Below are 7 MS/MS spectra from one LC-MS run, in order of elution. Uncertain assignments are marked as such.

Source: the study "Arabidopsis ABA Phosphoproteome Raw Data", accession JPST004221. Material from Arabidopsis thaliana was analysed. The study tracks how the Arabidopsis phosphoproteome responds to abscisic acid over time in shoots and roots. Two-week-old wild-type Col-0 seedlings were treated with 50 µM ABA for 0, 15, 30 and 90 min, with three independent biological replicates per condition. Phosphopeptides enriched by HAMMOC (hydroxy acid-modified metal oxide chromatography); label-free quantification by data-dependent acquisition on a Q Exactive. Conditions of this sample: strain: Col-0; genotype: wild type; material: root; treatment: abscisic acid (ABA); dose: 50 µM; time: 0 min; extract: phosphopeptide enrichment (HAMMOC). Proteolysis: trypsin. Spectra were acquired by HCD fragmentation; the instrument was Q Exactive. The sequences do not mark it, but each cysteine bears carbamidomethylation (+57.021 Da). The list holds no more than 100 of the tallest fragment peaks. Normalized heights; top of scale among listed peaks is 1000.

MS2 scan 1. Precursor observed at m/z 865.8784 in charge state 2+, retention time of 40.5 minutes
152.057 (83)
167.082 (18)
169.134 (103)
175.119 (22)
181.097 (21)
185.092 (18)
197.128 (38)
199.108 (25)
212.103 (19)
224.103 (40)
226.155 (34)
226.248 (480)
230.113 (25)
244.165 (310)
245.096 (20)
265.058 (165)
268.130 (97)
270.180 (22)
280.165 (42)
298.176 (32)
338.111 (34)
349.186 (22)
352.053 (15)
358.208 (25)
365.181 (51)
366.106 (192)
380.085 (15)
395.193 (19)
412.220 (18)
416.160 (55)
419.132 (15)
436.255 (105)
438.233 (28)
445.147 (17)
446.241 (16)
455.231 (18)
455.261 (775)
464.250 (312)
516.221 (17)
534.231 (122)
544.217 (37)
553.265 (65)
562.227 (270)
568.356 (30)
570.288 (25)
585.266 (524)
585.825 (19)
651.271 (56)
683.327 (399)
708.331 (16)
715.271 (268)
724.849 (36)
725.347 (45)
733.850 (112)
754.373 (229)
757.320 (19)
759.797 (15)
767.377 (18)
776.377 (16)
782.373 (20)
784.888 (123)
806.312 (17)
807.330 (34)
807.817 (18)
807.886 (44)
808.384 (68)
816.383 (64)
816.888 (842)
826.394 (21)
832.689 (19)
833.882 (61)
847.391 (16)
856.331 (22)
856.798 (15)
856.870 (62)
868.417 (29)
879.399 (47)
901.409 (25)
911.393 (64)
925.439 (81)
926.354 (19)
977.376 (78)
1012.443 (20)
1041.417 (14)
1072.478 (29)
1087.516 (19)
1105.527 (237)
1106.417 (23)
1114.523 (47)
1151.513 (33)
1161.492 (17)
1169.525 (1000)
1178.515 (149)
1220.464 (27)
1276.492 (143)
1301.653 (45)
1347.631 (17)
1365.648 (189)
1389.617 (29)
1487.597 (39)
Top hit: S[+79.9663]PTPVPM[+15.9949]GNPSDPNPK [0.99]
Ions assigned:
mz,ion
244.165,y2+
358.208,y3+
455.261,y4+
570.288,y5+
754.373,y7+
868.417,y8+
925.439,y9+
1072.478,y10+
1169.525,y11+
585.266,y11++
1365.648,y13+
683.327,y13++
733.850,y14++
782.373,y15++
265.058,b2+
366.106,b3+
562.227,b5+
806.312,b7+
977.376,b9+
1276.492,b12+
1487.597,b14+
226.155,y2-H2O+
438.233,y4-NH3+
553.265,y5-NH3+
1105.527,y11-CH4SO+
1151.513,y11-H2O+
1301.653,y13-CH4SO+
1347.631,y13-H2O+
724.849,y14-H2O++
167.082,b2-H3PO4+
268.130,b3-H3PO4+
365.181,b4-H3PO4+
445.147,b4-H2O+
464.250,b5-H3PO4+
544.217,b5-H2O+
879.399,b9-H3PO4+
1178.515,b12-H3PO4+
1389.617,b14-H3PO4+
338.111,a3+
534.231,a5+
816.888,p-H3PO4++
833.882,p-CH4SO++
856.870,p-H2O++
169.134,int. PV-CO
181.097,int. PT-H2O
185.092,int. PS
197.128,int. PV
199.108,int. PT
212.103,int. NP
245.096,int. PM[+15.9949]
280.165,int. TPV-H2O
298.176,int. TPV
416.160,int. PM[+15.9949]GN
725.347,y14-H2O++ isotope

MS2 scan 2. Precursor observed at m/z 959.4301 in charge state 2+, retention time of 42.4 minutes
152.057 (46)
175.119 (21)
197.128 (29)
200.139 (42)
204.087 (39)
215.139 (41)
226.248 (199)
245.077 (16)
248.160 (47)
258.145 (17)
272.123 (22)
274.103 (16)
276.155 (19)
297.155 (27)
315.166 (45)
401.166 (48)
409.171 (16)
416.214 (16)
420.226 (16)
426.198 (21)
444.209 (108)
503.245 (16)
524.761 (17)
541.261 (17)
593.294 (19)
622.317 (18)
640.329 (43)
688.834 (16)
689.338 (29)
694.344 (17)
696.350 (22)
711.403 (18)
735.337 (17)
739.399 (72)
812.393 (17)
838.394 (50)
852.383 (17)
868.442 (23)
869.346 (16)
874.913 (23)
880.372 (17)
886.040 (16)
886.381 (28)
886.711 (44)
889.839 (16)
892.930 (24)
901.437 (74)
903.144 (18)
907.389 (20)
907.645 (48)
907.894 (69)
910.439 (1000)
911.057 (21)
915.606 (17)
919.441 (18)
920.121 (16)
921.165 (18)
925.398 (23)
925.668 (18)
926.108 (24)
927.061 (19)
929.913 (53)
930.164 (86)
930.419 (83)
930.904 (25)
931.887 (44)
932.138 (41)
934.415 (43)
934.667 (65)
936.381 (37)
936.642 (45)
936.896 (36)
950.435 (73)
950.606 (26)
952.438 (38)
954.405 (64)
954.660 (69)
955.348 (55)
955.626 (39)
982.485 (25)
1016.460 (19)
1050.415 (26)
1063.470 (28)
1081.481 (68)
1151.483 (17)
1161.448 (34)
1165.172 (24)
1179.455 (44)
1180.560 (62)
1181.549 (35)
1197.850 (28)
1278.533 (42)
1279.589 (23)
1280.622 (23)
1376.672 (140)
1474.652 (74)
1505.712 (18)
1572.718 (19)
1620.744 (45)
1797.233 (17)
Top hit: AKDEPVVENGST[+79.9663]FSETK [0.50]; else AKDEPVVENGS[+79.9663]TFSETK [0.25]; else AKDEPVVENGSTFS[+79.9663]ETK [0.20]
The doubt is over which residue is modified.
Ions assigned for the leading candidate:
mz,ion
248.160,y2+
936.381,y8+
1050.415,y9+
1179.455,y10+
1278.533,y11+
1474.652,y13+
200.139,b2+
315.166,b3+
444.209,b4+
541.261,b5+
640.329,b6+
739.399,b7+
868.442,b8+
982.485,b9+
886.381,b16++
593.294,y5-H2O+
694.344,y6-H3PO4+
838.394,y8-H3PO4+
952.438,y9-H3PO4+
1081.481,y10-H3PO4+
1161.448,y10-H2O+
1180.560,y11-H3PO4+
1376.672,y13-H3PO4+
688.834,y13-H3PO4++
1505.712,y14-H3PO4+
1620.744,y15-H3PO4+
874.913,y16-H3PO4++
297.155,b3-H2O+
426.198,b4-H2O+
622.317,b6-H2O+
1572.718,b15-H3PO4+
416.214,a4+
711.403,a7+
910.439,p-H3PO4++
197.128,int. PV
245.077,int. DE

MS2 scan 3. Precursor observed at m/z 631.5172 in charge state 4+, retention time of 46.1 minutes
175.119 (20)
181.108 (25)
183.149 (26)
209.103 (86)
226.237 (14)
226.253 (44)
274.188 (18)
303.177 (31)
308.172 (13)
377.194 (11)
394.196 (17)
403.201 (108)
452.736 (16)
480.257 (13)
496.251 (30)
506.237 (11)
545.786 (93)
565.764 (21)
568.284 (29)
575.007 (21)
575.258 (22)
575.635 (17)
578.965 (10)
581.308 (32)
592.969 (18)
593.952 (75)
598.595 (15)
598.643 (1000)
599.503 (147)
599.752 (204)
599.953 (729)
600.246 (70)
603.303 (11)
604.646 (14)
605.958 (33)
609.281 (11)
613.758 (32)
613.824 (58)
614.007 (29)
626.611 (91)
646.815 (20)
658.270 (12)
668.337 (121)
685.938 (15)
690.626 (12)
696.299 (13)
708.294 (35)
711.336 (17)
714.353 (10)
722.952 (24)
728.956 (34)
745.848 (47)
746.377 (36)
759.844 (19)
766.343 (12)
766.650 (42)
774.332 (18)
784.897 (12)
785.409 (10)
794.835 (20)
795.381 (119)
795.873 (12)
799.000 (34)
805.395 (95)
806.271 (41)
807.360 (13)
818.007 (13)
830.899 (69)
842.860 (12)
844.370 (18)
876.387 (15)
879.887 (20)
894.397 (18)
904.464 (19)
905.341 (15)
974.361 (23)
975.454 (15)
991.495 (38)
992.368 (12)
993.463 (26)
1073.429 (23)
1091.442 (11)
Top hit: AGPIECLHS[+79.9663]SDDTEEERNEVR [0.45]; else AGPIECLHSS[+79.9663]DDTEEERNEVR [0.45]
The doubt is over which residue is modified.
Ions assigned for the leading candidate:
mz,ion
175.119,y1+
274.188,y2+
696.299,y11++
685.938,y16+++
728.956,y17+++
766.650,y18+++
799.000,y19+++
599.503,y19++++
818.007,y20+++
613.758,y20++++
774.332,y13-H3PO4++
842.860,y14-H3PO4++
575.258,b11-H3PO4++
599.752,y19++++ isotope
614.007,y20++++ isotope

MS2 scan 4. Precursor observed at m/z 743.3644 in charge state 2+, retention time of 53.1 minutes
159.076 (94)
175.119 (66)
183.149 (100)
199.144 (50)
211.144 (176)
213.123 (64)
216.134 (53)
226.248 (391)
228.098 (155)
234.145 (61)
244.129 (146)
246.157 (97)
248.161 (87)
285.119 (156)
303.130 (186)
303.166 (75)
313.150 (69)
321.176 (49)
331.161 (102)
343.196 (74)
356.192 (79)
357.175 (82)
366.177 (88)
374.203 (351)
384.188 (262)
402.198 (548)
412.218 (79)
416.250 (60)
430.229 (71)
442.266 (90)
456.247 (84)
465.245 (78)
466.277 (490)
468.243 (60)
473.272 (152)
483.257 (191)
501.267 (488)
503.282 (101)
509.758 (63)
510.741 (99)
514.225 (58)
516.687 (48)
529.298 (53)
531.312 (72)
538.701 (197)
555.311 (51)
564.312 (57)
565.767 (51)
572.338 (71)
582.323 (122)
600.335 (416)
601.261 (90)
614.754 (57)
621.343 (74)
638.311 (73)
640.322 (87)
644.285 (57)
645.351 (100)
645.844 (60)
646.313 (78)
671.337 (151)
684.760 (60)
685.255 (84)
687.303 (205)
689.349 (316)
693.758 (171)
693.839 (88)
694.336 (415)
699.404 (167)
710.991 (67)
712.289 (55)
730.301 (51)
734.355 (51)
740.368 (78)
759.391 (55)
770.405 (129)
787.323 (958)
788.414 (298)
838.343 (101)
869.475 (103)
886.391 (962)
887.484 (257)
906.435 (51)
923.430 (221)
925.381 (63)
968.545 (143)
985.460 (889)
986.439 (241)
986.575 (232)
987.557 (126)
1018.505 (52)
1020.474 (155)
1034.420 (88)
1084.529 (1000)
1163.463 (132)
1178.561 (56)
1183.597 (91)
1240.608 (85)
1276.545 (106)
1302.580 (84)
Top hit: ASSGVVVVGESS[+79.9663]VTK [0.70]; else ASSGVVVVGESSVT[+79.9663]K [0.25]
The doubt is over which residue is modified.
Ions assigned for the leading candidate:
mz,ion
248.161,y2+
514.225,y4+
601.261,y5+
730.301,y6+
787.323,y7+
886.391,y8+
985.460,y9+
1084.529,y10+
1183.597,y11+
1240.608,y12+
159.076,b2+
303.130,b4+
402.198,b5+
501.267,b6+
600.335,b7+
699.404,b8+
416.250,y4-H3PO4+
503.282,y5-H3PO4+
712.289,y6-H2O+
689.349,y7-H3PO4+
788.414,y8-H3PO4+
887.484,y9-H3PO4+
228.098,b3-H2O+
285.119,b4-H2O+
384.188,b5-H2O+
483.257,b6-H2O+
582.323,b7-H2O+
374.203,a5+
473.272,a6+
572.338,a7+
734.355,p-H2O++
199.144,int. VV
244.129,int. SGV
331.161,int. SSGV
343.196,int. SGVV

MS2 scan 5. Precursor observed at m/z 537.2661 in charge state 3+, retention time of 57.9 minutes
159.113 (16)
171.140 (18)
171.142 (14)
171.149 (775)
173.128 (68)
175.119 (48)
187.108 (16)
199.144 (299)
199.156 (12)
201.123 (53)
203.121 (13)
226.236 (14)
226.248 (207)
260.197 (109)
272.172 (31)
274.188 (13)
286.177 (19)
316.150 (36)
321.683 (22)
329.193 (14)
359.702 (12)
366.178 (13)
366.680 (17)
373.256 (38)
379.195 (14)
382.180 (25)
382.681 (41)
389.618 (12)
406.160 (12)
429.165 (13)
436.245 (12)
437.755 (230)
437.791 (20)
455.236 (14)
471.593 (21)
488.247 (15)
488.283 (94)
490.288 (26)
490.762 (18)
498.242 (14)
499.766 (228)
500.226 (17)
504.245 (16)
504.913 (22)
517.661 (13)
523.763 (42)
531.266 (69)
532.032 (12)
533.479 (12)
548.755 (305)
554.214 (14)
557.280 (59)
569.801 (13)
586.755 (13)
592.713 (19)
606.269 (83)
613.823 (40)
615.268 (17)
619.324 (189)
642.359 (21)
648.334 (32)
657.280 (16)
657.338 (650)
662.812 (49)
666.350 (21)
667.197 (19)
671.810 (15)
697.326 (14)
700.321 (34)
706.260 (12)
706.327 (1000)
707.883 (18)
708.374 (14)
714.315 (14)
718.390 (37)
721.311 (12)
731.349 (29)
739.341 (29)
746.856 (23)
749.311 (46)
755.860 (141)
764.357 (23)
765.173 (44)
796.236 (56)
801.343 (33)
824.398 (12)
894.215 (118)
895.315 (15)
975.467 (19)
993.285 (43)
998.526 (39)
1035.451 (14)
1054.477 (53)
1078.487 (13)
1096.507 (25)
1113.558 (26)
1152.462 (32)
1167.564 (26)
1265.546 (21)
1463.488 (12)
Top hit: VVSLDPARDS[+79.9663]TELK [0.95]
Ions assigned:
mz,ion
260.197,y2+
490.288,y4+
657.280,y5+
500.226,y8++
1096.507,y9+
548.755,y9++
606.269,y10++
662.812,y11++
706.327,y12++
755.860,y13++
504.245,y13+++
199.144,b2+
286.177,b3+
998.526,y9-H3PO4+
1078.487,y9-H2O+
499.766,y9-H3PO4++
1113.558,y10-H3PO4+
557.280,y10-H3PO4++
613.823,y11-H3PO4++
657.338,y12-H3PO4++
697.326,y12-H2O++
746.856,y13-H2O++
171.149,a2+
531.266,p-H2O+++
159.113,int. VS-CO
173.128,int. SL-CO
187.108,int. VS
201.123,int. SL
316.150,int. SLD

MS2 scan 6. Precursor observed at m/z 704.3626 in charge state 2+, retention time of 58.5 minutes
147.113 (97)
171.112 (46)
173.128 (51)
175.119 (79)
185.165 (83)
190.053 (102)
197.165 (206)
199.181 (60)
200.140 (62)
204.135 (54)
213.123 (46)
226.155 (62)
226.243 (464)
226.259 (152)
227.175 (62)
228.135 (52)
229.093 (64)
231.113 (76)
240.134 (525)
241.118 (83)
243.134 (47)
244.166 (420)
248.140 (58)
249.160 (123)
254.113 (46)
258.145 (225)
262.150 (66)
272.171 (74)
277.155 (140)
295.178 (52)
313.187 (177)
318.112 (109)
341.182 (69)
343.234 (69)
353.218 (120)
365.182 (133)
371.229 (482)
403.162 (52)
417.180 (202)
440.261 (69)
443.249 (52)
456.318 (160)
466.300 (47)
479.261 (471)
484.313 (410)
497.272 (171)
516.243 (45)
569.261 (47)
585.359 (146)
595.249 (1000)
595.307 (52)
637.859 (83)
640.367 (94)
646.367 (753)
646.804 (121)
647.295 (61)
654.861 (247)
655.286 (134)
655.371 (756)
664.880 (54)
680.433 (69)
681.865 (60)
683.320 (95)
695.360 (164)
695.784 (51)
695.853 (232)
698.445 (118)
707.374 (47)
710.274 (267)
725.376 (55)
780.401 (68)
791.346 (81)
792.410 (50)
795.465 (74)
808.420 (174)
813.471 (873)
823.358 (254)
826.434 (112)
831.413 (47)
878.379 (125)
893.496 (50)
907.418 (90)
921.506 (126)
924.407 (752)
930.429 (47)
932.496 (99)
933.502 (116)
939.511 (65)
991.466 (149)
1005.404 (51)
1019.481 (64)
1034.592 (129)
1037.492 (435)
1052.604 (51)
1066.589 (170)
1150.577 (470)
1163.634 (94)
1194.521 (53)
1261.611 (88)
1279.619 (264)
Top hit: KEIITLDPSS[+79.9663]PK [0.95]
Ions assigned:
mz,ion
147.113,y1+
244.166,y2+
595.249,y5+
710.274,y6+
823.358,y7+
924.407,y8+
1037.492,y9+
1150.577,y10+
1279.619,y11+
258.145,b2+
371.229,b3+
484.313,b4+
585.359,b5+
698.445,b6+
813.471,b7+
1261.611,b11+
226.155,y2-H2O+
313.187,y3-H3PO4+
497.272,y5-H3PO4+
725.376,y7-H3PO4+
826.434,y8-H3PO4+
939.511,y9-H3PO4+
1019.481,y9-H2O+
1052.604,y10-H3PO4+
240.134,b2-H2O+
241.118,b2-NH3+
353.218,b3-H2O+
466.300,b4-H2O+
680.433,b6-H2O+
795.465,b7-H2O+
893.496,b8-NH3+
1163.634,b11-H3PO4+
343.234,a3+
456.318,a4+
655.371,p-H3PO4++
695.360,p-H2O++
695.853,p-NH3++
199.181,int. II-CO
227.175,int. II
243.134,int. EI
443.249,int. ITLD

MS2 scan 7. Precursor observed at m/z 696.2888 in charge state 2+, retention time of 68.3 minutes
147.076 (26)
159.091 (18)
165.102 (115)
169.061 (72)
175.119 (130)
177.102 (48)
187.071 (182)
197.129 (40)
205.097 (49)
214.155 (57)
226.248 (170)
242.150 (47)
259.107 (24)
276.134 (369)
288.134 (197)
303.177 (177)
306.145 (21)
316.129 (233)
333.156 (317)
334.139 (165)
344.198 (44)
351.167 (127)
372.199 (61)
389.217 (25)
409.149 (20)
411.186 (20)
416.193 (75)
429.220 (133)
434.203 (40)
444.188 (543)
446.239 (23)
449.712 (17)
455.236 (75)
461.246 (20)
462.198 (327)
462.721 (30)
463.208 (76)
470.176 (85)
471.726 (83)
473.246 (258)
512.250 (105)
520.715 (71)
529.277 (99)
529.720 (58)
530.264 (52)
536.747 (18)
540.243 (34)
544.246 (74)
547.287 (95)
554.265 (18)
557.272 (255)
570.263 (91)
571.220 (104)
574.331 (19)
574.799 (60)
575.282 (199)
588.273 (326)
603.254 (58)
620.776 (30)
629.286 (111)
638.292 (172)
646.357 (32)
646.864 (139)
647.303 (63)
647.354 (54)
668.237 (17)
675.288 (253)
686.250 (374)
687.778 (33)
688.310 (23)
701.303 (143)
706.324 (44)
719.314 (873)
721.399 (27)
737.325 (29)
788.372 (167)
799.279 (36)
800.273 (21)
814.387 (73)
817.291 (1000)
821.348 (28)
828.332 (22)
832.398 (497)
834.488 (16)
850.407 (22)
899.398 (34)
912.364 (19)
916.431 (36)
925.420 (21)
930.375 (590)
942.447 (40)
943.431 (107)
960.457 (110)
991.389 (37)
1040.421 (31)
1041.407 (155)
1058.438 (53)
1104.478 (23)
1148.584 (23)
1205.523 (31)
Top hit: EGFQIMDTS[+79.9663]QR [0.99]
Ions assigned:
mz,ion
175.119,y1+
303.177,y2+
470.176,y3+
571.220,y4+
686.250,y5+
817.291,y6+
409.149,y6++
930.375,y7+
1058.438,y8+
529.720,y8++
603.254,y9++
187.071,b2+
334.139,b3+
462.198,b4+
575.282,b5+
706.324,b6+
821.348,b7+
372.199,y3-H3PO4+
473.246,y4-H3PO4+
588.273,y5-H3PO4+
668.237,y5-H2O+
719.314,y6-H3PO4+
799.279,y6-H2O+
832.398,y7-H3PO4+
912.364,y7-H2O+
960.457,y8-H3PO4+
1040.421,y8-H2O+
1041.407,y8-NH3+
520.715,y8-H2O++
554.265,y9-H3PO4++
169.061,b2-H2O+
316.129,b3-H2O+
444.188,b4-H2O+
557.272,b5-H2O+
688.310,b6-H2O+
306.145,a3+
434.203,a4+
547.287,a5+
647.303,p-H3PO4++
687.778,p-NH3++
177.102,int. GF-CO
205.097,int. GF
214.155,int. QI-CO
242.150,int. QI
276.134,int. FQ
333.156,int. GFQ
389.217,int. FQI
446.239,int. GFQI